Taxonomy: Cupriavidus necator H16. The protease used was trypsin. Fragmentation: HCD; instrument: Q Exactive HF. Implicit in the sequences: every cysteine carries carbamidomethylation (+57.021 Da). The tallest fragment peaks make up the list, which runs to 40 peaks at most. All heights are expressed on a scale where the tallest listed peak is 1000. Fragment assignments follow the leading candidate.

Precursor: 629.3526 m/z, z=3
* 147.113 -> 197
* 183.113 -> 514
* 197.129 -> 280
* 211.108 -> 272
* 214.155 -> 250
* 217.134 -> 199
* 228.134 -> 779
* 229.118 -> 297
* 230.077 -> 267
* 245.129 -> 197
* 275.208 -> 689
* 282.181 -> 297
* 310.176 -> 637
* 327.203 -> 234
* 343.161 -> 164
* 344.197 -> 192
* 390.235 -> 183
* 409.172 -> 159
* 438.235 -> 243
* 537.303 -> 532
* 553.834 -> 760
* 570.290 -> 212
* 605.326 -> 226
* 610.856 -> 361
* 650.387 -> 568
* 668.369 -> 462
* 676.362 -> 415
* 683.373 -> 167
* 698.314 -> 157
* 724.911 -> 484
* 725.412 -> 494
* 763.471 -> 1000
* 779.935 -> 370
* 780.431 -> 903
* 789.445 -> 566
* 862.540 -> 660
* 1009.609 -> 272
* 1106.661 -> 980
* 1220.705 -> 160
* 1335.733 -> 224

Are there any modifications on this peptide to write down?
Yes, report cyclisation to pyroglutamate on the N-terminus.

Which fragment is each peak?
147.113 y1; 275.208 y2; 390.235 y3; 537.303 y4; 650.387 y5; 763.471 y6; 862.540 y7; 1009.609 y8; 1106.661 y9; 553.834 y9^2; 1220.705 y10; 610.856 y10^2; 1335.733 y11; 668.369 y11^2; 724.911 y12^2; 211.108 b2; 310.176 b3; 438.235 b4; 779.935 y13-H2O^2; 780.431 y13-NH3^2; 183.113 a2; 282.181 a3; 217.134 int PF-CO; 228.134 int VQ; 229.118 int LD; 230.077 int DN; 245.129 int PF; 327.203 int VVQ; 343.161 int LDN; 344.197 int PFV; 725.412 y12^2 iso1

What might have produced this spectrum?
[Gln->pyro-Glu]-QVVQLDNPFVLLFDKK (0.99)

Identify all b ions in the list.
b2, b3 and b4.

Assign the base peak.
The peak at m/z 763.471 is the ion y6, which here means the last 6 residues (LLFDKK), charge 1+.

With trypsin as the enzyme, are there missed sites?
1, namely after K15.

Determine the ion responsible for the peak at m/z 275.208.
mz=275.208; ion=y2; description=the last 2 residues (KK), charge 1+